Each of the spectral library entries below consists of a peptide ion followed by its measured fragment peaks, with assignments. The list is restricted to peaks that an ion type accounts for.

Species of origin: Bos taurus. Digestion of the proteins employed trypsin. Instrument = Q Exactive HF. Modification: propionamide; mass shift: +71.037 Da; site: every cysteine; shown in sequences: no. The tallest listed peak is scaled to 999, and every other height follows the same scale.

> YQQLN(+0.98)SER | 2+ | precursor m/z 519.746
136.0756 999 "Imm-Y"
747.3632 457 "y6"
506.2194 395 "y4"
292.1287 363 "b2"
391.1936 360 "y3"
619.3054 232 "y5"
429.2086 169 "y7-H2O^2"
86.0968 149 "Imm-L/I"
275.1026 124 "b2-NH3"
858.3945 104 "y7-NH3"
175.1183 96 "y1"
730.3342 91 "y6-NH3"
101.0712 84 "Imm-Q"
420.1870 78 "b3"
429.7045 62 "y7-NH3^2"
365.1799 44 "y6-H2O^2"
84.0449 38 "Imm-E-H2O"
403.1629 38 "b3-NH3"
729.3503 37 "y6-H2O"
264.1335 31 "a2"
374.1701 30 "y3-NH3"
304.1610 30 "y2"
489.1945 25 "y4-NH3"
875.4229 22 "y7"
511.2335 20 "precursor-NH3^2"
102.0559 19 "Imm-E"
Confidence in the match: very high

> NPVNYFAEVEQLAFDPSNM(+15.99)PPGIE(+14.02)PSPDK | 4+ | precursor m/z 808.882
1050.5443 999 "y10"
935.4237 627 "b8"
748.3542 454 "y14^2"
1034.4895 382 "b9"
543.2772 368 "y5"
525.7736 359 "y10^2"
953.4839 290 "y9"
240.0969 212 "internal EQ-H2O"
359.1912 202 "y3"
806.3729 170 "b7"
588.2768 169 "b5"
258.1081 156 "internal EQ"
918.4006 148 "b8-NH3"
1163.5284 140 "b10"
229.1168 137 "internal EV"
1291.5858 126 "b11"
686.3339 126 "y6"
446.1653 121 "internal PSNM(+15.99)"
856.4429 117 "y8"
357.1772 100 "internal VEQ"
735.3378 95 "b6"
789.3579 95 "b7-NH3"
1032.5364 95 "y10-H2O"
1017.4592 93 "b9-NH3"
311.1687 93 "b3"
299.1351 87 "internal PSN"
508.2750 82 "internal PPGIE(+14.02)"
739.3585 80 "y14-H2O^2"
242.1496 76 "internal QL"
716.3582 74 "y14-CH4SO^2"
1197.5714 70 "y11"
281.1232 68 "internal PSN-H2O"
477.2486 62 "y9^2"
262.0863 61 "internal NM(+15.99)"
294.1442 54 "b3-NH3"
Confidence in the match: high